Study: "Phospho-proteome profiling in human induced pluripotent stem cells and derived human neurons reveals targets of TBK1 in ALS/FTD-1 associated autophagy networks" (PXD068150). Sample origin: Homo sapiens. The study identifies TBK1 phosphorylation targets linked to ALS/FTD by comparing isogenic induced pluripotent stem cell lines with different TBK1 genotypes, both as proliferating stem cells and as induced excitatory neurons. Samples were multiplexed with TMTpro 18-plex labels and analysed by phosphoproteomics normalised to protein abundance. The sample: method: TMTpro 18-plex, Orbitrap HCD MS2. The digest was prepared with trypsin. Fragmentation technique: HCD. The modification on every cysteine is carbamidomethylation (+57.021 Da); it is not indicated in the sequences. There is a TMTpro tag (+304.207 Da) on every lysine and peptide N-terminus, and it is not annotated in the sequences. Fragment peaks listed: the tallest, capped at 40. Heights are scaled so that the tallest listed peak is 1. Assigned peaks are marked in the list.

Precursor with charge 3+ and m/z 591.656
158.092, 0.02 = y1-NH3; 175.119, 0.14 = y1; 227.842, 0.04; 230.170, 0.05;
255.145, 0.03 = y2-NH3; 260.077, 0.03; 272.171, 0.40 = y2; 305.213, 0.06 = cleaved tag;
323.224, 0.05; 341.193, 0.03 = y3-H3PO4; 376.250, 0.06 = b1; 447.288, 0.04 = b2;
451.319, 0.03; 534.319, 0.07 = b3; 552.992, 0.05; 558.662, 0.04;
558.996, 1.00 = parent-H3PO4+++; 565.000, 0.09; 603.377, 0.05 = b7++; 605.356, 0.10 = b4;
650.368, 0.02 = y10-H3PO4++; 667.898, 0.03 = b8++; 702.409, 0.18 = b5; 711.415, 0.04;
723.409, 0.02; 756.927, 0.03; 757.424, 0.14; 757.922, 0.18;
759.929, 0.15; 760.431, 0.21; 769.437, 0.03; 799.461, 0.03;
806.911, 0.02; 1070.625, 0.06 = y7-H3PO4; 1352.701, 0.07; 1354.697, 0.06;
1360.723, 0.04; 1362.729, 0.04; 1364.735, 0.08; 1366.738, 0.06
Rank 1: AASAPAKES[+79.9663]PR [99%]
Modifications: phosphorylation on S9; Calculated monoisotopic mass: 1771.9479 Da; Share of listed intensity explained: 59%; Bonds covered: 9 of 10; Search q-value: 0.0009; Protein match: Treacle protein (TCOF1, Q13428); Protein's organism: Homo sapiens; Order taken from the database: A6-K7